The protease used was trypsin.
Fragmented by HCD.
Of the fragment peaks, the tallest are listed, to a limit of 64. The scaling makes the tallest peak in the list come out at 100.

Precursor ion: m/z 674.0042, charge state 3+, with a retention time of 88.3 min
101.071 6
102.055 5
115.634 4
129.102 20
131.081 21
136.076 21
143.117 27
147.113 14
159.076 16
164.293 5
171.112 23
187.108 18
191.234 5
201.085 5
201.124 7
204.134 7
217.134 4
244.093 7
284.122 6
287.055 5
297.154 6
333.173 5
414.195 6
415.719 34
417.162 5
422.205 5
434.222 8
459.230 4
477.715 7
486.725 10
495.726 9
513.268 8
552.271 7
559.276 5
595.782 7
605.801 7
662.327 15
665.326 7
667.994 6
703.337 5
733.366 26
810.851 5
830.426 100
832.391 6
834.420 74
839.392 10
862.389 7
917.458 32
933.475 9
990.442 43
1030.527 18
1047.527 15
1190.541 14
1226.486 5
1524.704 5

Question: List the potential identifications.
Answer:
1. SAETRESTQLSPADLTEGK - 90%

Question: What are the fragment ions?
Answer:
y1: 147.113
y2: 204.134
y3: 333.173
y4: 434.222
y6: 662.327
y7: 733.366
y8: 830.426
y8^2: 415.719
y9: 917.458
y9^2: 459.230
y10: 1030.527
b2: 159.076
b8: 862.389
b9: 990.442
b9^2: 495.726
b10^2: 552.271
b11^2: 595.782
y1-18: 129.102
y2-17: 187.108
y13-17^2: 665.326
b9-18^2: 486.725
a2: 131.081
parent-18^3: 667.994
internal AE: 201.085
internal LS: 201.124
internal PAD: 284.122
Imm-Q: 101.071
Imm-E: 102.055

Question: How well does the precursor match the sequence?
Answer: From the calculated m/z, 673.9992, an error of +7.5 ppm follows.

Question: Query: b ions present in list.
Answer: b2, b8, b9, b10 and b11.